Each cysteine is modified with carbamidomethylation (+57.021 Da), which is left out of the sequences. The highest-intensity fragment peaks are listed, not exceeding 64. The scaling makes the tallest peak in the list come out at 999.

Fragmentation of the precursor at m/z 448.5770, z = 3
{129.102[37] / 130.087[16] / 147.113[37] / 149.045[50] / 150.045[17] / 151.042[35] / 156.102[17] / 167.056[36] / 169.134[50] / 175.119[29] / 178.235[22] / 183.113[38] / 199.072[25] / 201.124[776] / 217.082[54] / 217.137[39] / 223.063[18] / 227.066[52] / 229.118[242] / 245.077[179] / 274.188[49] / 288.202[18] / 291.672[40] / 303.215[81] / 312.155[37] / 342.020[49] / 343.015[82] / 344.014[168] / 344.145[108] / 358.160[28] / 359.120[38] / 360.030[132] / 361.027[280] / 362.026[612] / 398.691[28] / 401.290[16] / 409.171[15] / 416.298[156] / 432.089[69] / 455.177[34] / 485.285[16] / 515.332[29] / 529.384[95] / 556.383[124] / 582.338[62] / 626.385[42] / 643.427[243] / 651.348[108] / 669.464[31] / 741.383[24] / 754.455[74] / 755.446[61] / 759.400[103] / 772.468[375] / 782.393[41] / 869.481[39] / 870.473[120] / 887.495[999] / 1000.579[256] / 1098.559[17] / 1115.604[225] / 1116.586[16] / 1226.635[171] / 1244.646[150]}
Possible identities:
1. VEDIDENLLRK [99%]
Elemental formula: C57H98N16O21
Explained intensity: 64%
Bond coverage: 10 of 10
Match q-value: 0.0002
Source protein: X-ray repair cross-complementing protein 6-like (LOC113494785, A0A7E5VL89)
Protein positions: 531-541
Taxon: Trichoplusia ni
Measured neutral mass: 1342.709 Da
Residues whose order the peaks leave open: none
Peak identities:
ion	m/z
y1-H2O	129.102
y1-NH3	130.087
y1	147.113
a2	201.124
internal ED-CO	217.082
internal ED-H2O	227.066
b2	229.118
internal ED	245.077
y2	303.215
b3	344.145
internal EDI	358.160
internal DEN	359.120
y3	416.298
y4	529.384
y5	643.427
y6-H2O	754.455
y6-NH3	755.446
y6	772.468
y7-H2O	869.481
y7-NH3	870.473
y7	887.495
y8	1000.579
y9	1115.604
y10-H2O	1226.635
y10	1244.646

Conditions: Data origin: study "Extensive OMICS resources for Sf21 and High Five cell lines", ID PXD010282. Species in the dataset: Spodoptera frugiperda and Trichoplusia ni. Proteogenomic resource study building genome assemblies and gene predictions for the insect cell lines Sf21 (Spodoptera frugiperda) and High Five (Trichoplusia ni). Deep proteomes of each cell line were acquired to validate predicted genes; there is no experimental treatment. Conditions of this sample: strain: High Five; material: cells; extract: tryptic peptides, high pH reversed-phase prefractionated; method: MaxQuant Andromeda peak list, HCD FTMS. The peptides come from proteins digested with trypsin. Fragments with a clear isotope pattern were recalculated as singly charged ions.